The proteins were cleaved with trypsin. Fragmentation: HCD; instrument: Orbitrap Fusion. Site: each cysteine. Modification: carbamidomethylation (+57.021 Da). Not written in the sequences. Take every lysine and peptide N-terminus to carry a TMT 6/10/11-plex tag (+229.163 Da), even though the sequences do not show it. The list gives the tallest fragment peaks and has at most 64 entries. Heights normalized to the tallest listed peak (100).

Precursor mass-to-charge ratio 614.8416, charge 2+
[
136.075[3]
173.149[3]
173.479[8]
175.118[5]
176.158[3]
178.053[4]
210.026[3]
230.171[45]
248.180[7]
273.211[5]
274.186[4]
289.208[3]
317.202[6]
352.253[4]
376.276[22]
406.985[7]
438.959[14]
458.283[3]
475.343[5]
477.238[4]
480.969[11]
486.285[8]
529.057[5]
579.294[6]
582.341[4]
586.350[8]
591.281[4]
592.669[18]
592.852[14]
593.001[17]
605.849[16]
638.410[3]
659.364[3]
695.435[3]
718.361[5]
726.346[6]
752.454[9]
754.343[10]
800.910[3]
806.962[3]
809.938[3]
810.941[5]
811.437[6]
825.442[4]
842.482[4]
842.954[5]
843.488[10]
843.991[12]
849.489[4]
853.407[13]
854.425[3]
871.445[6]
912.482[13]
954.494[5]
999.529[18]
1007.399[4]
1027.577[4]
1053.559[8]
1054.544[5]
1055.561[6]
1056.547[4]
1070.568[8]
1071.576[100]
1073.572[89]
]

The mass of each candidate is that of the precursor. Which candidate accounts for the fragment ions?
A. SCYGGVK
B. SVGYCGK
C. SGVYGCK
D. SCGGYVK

The answer is SCGGYVK, option D.

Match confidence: confident
Interpreted peaks: 376.276: y1; 475.343: y2; 638.410: y3; 695.435: y4; 752.454: y5; 912.482: y6; 317.202: b1; 477.238: b2; 591.281: b4; 754.343: b5; 853.407: b6; 289.208: a1; 726.346: a5; 136.075: Imm-Y; 230.171: whole tag